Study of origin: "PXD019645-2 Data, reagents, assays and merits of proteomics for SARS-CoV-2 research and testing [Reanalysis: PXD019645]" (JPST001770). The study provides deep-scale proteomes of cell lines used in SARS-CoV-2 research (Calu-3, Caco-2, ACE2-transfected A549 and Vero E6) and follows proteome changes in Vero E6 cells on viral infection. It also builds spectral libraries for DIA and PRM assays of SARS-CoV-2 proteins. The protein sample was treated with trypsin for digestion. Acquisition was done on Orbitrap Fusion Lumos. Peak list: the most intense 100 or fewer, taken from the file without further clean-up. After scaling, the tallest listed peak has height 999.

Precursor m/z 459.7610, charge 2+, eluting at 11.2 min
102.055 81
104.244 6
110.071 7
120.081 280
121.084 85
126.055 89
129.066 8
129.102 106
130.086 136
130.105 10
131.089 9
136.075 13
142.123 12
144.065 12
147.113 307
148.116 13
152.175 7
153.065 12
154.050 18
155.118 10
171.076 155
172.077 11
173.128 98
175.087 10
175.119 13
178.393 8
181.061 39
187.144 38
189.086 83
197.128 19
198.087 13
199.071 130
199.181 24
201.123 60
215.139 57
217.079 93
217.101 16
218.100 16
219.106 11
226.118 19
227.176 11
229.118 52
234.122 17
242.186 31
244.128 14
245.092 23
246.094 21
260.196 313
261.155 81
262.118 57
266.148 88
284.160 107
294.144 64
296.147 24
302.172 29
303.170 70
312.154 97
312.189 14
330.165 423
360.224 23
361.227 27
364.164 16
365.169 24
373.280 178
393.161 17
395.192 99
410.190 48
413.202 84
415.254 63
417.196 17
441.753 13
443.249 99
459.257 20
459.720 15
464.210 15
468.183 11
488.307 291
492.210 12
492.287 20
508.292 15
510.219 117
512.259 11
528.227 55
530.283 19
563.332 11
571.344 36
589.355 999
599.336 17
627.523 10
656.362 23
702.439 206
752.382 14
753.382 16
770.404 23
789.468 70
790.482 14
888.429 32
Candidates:
1. ESITDIIK (confidence 99%)
Mass error: +0.5 ppm | Matched intensity: 66% | Bond coverage: 7 of 7 | Neutral mass: 917.507 Da | Stretches of unproven order: none
Labelled peaks: 102.06 [a1], 129.10 [y1-H2O], 130.09 [y1-NH3], 130.11 [y1-H2O 13C], 131.09 [y1-NH3 13C], 147.11 [y1], 148.12 [y1 13C], 173.13 [internal SI-CO], 187.14 [internal IT-CO], 189.09 [a2], 197.13 [internal IT-H2O], 199.07 [b2-H2O], 199.18 [internal II-CO], 201.12 [internal SI], 215.14 [internal IT], 217.08 [b2], 227.18 [internal II], 229.12 [internal DI], 242.19 [y2-H2O], 260.20 [y2], 302.17 [a3], 312.15 [b3-H2O], 330.17 [b3], 373.28 [y3], 413.20 [b4-H2O], 417.20 [internal SITD], 443.25 [internal ITDI], 488.31 [y4], 528.23 [b5-H2O], 571.34 [y5-H2O], 589.36 [y5], 702.44 [y6], 789.47 [y7]